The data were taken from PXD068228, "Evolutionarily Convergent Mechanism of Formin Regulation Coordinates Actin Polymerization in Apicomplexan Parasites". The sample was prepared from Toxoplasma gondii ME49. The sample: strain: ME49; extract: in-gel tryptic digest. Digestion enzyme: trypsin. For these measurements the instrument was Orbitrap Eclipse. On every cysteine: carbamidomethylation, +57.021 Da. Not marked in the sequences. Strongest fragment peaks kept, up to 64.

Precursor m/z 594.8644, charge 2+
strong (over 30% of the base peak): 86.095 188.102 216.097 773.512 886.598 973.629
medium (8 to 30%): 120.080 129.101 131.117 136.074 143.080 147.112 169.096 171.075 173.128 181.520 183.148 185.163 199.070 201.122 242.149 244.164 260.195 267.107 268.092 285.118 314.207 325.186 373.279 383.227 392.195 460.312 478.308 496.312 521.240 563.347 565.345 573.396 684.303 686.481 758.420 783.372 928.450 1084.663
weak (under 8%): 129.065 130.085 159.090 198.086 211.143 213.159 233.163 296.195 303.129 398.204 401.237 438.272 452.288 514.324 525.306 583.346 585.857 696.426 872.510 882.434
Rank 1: NTSLSILSLLK - high, 99%
Formula: C53H97N13O17
Calculated monoisotopic mass: 1187.7125 Da
Error: +1.4 ppm
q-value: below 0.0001
Source protein: Uncharacterized protein (TGME49_209108, S8GUS3)
Residues: 175-185
Observed mass: 1187.714 Da
Order not shown by the fragments: N1-T2
Peaks accounted for:
- 147.112: y1
- 260.195: y2
- 373.279: y3
- 460.312: y4
- 573.396: y5
- 686.481: y6
- 773.512: y7
- 886.598: y8
- 973.629: y9
- 216.097: b2
- 303.129: b3
- 129.101: y1-18
- 130.085: y1-17
- 478.308: y9-18^2+
- 198.086: b2-18
- 199.070: b2-17
- 285.118: b3-18
- 398.204: b4-18
- 188.102: a2
- 585.857: parent-18^2+
- 173.128: int SL-28
- 201.122: int SL
- 296.195: int LSI-18
- 314.207: int LSI
- 401.237: int SLSI
- 86.095: immonium L/I